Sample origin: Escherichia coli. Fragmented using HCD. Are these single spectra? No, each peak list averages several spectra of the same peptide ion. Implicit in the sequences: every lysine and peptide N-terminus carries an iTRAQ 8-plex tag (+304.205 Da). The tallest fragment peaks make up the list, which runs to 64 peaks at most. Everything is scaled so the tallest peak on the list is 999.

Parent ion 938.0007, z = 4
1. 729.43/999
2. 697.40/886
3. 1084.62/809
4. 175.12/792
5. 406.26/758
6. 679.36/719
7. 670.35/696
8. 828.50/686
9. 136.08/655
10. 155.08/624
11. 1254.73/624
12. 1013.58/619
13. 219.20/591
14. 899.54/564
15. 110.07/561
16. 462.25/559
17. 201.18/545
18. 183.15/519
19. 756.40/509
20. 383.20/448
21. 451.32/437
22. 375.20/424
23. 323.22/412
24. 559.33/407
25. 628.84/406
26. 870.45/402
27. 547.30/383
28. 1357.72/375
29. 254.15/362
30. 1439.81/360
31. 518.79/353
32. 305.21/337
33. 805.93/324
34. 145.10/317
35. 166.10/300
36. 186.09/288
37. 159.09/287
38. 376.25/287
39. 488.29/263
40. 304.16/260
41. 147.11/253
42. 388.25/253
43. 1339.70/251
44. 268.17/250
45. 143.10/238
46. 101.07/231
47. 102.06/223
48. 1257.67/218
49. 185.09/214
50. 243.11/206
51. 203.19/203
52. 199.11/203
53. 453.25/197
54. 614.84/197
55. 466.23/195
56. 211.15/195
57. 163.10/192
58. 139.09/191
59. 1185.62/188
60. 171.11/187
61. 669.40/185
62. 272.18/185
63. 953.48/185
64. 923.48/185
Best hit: TPGHPEIGYTPGVETTTGPLGQGLANAVGLAIAER [99%]
Modified residues: only the fixed ones | Elemental formula: C158[13C]7H266N45[15N]O53 | Intensity explained: 76% | Cleavages seen: 22 of 34 | Protein match: Transketolase 2 (tktB, P33570) | Position in protein: 96-130 | Residues whose order the peaks leave open: P2-H4, P5-E6, P11-G12, T15-L20, G21-Q22, G23-L24, G29-L30
Assignments:
1. 729.43/999 (y7)
2. 697.40/886 (b4)
3. 1084.62/809 (y11)
4. 175.12/792 (y1)
5. 406.26/758 (b1)
6. 679.36/719 (b10^2+)
7. 670.35/696 (b10-18^2+)
8. 828.50/686 (y8)
9. 136.08/655 (immonium Y)
10. 155.08/624 (internal PG)
11. 1254.73/624 (y13)
12. 1013.58/619 (y10)
13. 219.20/591 (?)
14. 899.54/564 (y9)
15. 110.07/561 (immonium H)
16. 462.25/559 (b6^2+)
17. 201.18/545 (?)
18. 183.15/519 (internal PL-28)
19. 756.40/509 (b12^2+)
20. 383.20/448 (internal PGVE)
21. 451.32/437 (?)
22. 375.20/424 (y3)
23. 323.22/412 (?)
24. 559.33/407 (y5)
25. 628.84/406 (b9^2+)
26. 870.45/402 (b14^2+)
27. 547.30/383 (b8^2+)
28. 1357.72/375 (b10)
29. 254.15/362 (internal PGV)
30. 1439.81/360 (y15)
31. 518.79/353 (b7^2+)
32. 305.21/337 (intact tag)
33. 805.93/324 (b13^2+)
34. 145.10/317 (?)
35. 166.10/300 (?)
36. 186.09/288 (internal GQ)
37. 159.09/287 (?)
38. 376.25/287 (?)
39. 488.29/263 (y4)
40. 304.16/260 (y2)
41. 147.11/253 (?)
42. 388.25/253 (?)
43. 1339.70/251 (b10-18)
44. 268.17/250 (internal GPL)
45. 143.10/238 (?)
46. 101.07/231 (immonium Q)
47. 102.06/223 (immonium E)
48. 1257.67/218 (?)
49. 185.09/214 (?)
50. 243.11/206 (internal GQG)
51. 203.19/203 (?)
52. 199.11/203 (internal TP)
53. 453.25/197 (b6-18^2+)
54. 614.84/197 (?)
55. 466.23/195 (?)
56. 211.15/195 (internal PL)
57. 163.10/192 (?)
58. 139.09/191 (?)
59. 1185.62/188 (?)
60. 171.11/187 (internal IG)
61. 669.40/185 (a4)
62. 272.18/185 (?)
63. 953.48/185 (?)
64. 923.48/185 (?)